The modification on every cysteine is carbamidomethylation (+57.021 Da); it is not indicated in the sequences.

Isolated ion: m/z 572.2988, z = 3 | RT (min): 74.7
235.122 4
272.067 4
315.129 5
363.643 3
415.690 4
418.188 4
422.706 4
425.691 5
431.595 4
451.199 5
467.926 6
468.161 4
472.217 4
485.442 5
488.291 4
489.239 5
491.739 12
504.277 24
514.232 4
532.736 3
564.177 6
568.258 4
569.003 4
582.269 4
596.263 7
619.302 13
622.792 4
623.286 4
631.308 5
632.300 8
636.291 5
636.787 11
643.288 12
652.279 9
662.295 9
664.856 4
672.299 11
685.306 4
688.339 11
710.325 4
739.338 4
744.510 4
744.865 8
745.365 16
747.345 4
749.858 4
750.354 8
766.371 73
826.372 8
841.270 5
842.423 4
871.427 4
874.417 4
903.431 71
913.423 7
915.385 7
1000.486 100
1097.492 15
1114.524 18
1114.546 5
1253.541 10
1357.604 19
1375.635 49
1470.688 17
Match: ILINFNPHFDLESR
P(correct): 0.99
Runners-up: none
PTMs: none
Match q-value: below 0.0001
Order taken from the database: N4-F5, L11-R14
Peak identities:
- 504.277: y4
- 619.302: y5
- 766.371: y6
- 903.431: y7
- 1000.486: y8
- 1114.524: y9
- 1375.635: y11
- 744.865: y12++
- 491.739: y8-H2O++
- 1097.492: y9-NH3
- 622.792: y10-NH3++
- 739.338: int(PHFDLE)

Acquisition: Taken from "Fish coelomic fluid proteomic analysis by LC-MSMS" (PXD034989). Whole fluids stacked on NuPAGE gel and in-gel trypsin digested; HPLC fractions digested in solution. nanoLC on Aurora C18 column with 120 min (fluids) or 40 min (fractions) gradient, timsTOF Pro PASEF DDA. The digestion used trypsin. MS used: timsTOF Pro.